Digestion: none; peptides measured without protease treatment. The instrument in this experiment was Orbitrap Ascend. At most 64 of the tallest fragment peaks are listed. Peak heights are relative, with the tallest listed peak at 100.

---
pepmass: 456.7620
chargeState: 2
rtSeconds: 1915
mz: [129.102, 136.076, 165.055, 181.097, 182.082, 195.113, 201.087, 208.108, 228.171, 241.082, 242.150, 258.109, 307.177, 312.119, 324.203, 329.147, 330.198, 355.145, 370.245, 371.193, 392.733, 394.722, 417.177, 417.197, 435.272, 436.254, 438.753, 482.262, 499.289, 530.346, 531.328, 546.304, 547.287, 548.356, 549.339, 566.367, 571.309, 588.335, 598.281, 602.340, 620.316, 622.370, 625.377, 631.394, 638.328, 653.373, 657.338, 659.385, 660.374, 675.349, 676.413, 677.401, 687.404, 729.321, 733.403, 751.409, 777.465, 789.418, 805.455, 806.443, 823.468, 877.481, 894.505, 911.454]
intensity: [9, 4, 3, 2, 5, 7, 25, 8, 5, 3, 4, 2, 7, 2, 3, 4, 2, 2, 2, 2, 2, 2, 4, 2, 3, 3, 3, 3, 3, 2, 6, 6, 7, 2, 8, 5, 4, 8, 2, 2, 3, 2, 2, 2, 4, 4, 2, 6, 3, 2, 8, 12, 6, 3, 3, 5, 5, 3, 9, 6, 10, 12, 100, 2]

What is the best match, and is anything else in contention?
QPVKLQEA
Certainty: almost certain, 99%

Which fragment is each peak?
588.34: y5; 687.40: y6; 392.73: y7^2; 566.37: b5; 823.47: b7; 201.09: y2-18; 329.15: y3-18; 571.31: y5-17; 208.11: b2-18; 307.18: b3-18; 435.27: b4-18; 436.25: b4-17; 548.36: b5-18; 549.34: b5-17; 676.41: b6-18; 677.40: b6-17; 805.46: b7-18; 806.44: b7-17; 370.25: internal-KLQ; 371.19: internal-LQE; 499.29: internal-KLQE

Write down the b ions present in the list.
b5 and b7.

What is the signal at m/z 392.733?
m/z 392.733 corresponds to y7^2, i.e. the last 7 residues (PVKLQEA), charge 2+.